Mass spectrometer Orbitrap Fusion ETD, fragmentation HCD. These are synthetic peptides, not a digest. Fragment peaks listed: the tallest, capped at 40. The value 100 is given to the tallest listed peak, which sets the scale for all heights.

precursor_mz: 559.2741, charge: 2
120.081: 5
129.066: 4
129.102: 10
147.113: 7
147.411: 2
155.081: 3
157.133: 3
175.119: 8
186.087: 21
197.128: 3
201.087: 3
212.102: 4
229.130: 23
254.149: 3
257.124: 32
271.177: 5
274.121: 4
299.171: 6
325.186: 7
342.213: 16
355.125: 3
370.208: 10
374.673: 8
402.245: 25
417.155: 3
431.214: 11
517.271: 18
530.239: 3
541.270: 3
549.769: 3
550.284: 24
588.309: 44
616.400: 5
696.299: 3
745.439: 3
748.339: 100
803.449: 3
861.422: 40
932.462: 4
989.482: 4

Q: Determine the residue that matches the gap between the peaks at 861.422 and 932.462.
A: Gap: 71.040 | Match: alanine (A) | Residue mass: 71.037

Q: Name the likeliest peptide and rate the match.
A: AGGALC(+57.02)AN(+0.98)GAVR, near certain, 99%

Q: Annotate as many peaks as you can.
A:
- y1 +R, 175.119
- y4 +GAV, 402.245
- y5 +N(+0.98), 517.271
- y6 +A, 588.309
- y7 +C(+57.02), 748.339
- y7^2, 374.673
- y8 +L, 861.422
- y8^2, 431.214
- y9 +A, 932.462
- y10 +G, 989.482
- b2 +AG, 129.066
- b3 +G, 186.087
- b4 +A, 257.124
- b5 +L, 370.208
- b6 +C(+57.02), 530.239
- a4, 229.130
- a5, 342.213
- internal LC(+57.02), 274.121
- internal GGAL, 299.171

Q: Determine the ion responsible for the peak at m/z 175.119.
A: At m/z 175.119: y1, corresponding to the last residue (R), charge 1+.

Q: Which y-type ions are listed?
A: y1, y4, y5, y6, y7, y8, y9 and y10.

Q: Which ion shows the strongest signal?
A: The ion at m/z 748.339 is y7, corresponding to the last 7 residues (CANGAVR), charge 1+.